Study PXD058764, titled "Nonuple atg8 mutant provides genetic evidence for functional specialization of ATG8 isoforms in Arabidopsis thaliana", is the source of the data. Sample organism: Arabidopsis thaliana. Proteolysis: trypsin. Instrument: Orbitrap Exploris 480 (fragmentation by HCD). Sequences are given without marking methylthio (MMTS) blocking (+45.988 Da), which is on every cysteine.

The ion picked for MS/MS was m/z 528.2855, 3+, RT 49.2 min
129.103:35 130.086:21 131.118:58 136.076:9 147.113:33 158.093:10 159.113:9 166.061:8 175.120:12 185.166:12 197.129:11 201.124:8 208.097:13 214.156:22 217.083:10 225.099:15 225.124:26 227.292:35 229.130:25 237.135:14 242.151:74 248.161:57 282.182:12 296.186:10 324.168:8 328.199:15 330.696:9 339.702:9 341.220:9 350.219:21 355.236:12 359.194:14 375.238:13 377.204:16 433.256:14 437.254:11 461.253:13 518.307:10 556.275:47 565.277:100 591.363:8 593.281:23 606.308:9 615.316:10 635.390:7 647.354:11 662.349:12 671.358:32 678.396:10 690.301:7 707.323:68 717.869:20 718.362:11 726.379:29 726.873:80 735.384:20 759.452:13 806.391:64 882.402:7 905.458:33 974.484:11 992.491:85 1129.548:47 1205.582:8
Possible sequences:
- IQLVHSVVNSEETK: 0.99
Modifications: none
Share of listed intensity explained: 76%
Order not shown by the fragments: S10-E11
Peak assignments: 147.113 [y1]; 248.161 [y2]; 377.204 [y3]; 593.281 [y5]; 707.323 [y6]; 806.391 [y7]; 905.458 [y8]; 992.491 [y9]; 1129.548 [y10]; 565.277 [y10++]; 671.358 [y12++]; 735.384 [y13++]; 242.151 [b2]; 355.236 [b3]; 591.363 [b5]; 296.186 [b5++]; 678.396 [b6]; 339.702 [b6++]; 129.103 [y1-H2O]; 130.086 [y1-NH3]; 359.194 [y3-H2O]; 690.301 [y6-NH3]; 974.484 [y9-H2O]; 556.275 [y10-H2O++]; 606.308 [y11-NH3++]; 662.349 [y12-H2O++]; 726.379 [y13-H2O++]; 726.873 [y13-NH3++]; 225.124 [b2-NH3]; 330.696 [b6-H2O++]; 759.452 [b7-H2O]; 214.156 [a2]; 217.083 [int. SE]; 225.099 [int. HS]; 237.135 [int. VH]; 324.168 [int. VHS]; 341.220 [int. QLV]; 350.219 [int. LVH]; 437.254 [int. LVHS]